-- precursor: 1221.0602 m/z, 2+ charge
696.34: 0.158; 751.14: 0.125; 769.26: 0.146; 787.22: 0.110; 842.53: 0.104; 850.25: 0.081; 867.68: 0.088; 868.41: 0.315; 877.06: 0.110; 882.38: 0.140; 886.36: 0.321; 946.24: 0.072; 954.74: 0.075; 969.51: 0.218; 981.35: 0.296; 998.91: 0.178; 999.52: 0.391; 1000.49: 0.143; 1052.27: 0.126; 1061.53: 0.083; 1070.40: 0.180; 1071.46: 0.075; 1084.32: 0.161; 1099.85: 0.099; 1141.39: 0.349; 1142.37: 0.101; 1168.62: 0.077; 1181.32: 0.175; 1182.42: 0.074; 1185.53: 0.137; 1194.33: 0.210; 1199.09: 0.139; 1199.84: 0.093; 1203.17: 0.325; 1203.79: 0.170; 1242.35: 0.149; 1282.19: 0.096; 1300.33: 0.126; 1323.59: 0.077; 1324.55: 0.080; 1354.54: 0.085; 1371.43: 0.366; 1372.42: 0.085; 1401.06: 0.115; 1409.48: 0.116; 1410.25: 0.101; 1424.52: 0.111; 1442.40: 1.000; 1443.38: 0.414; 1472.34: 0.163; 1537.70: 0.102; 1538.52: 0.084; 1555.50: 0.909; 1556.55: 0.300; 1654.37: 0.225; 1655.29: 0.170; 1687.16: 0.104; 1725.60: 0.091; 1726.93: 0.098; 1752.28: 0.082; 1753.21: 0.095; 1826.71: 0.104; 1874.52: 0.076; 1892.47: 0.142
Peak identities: 696.34: y5, 882.38: y6 +W, 969.51: y7 +S, 1084.32: y8 +D, 1141.39: y9 +G, 1242.35: y10 +T, 1371.43: y11 +E, 1442.40: y12 +A, 1555.50: y13 +I, 1725.60: y15 +AV, 1826.71: y16 +T, 1099.85: y20^2+, 787.22: b8, 886.36: b9 +V, 999.52: b10 +I, 1070.40: b11 +A, 1424.52: y12-H2O, 769.26: b8-H2O, 868.41: b9-H2O, 981.35: b10-H2O, 1874.52: b18-H2O, 1000.49: b10 isotope, 1071.46: b11 isotope, 1142.37: y9 isotope, 1372.42: y11 isotope, 1443.38: y12 isotope, 1556.55: y13 isotope
Rank 1: ELLSGDTAVIAETGDSWFNC[Carbamidomethyl]QK
Assignment confidence: near certain
Elemental formula: C105H161N27O38S | Error: -6.5 ppm | Share of listed intensity explained: 60% | Cleavages seen: 13 of 21 | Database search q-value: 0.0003 | From protein: pyruvate decarboxylase (OsJ_18875, B9FJL1) | Residues: 418-439 | Measured neutral mass: 2440.106 Da | Stretches of unproven order: E1-L2, L3-D6, F18-K22

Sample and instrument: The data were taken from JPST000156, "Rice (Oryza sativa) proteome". Source organism: Oryza sativa. Tryptic digests of cultured rice cell proteins, optionally fractionated by SCX or IEF; nanoLC-MS/MS on an LTQ Orbitrap hybrid ion trap-orbitrap. Conditions of this sample: material: undifferentiated cultured cells; extract: tryptic digest; fraction: IEF fraction 1. Proteins were subjected to digestion with trypsin. Instrument used: LTQ Orbitrap. MS2 resolution: low (0.5 m/z tolerance).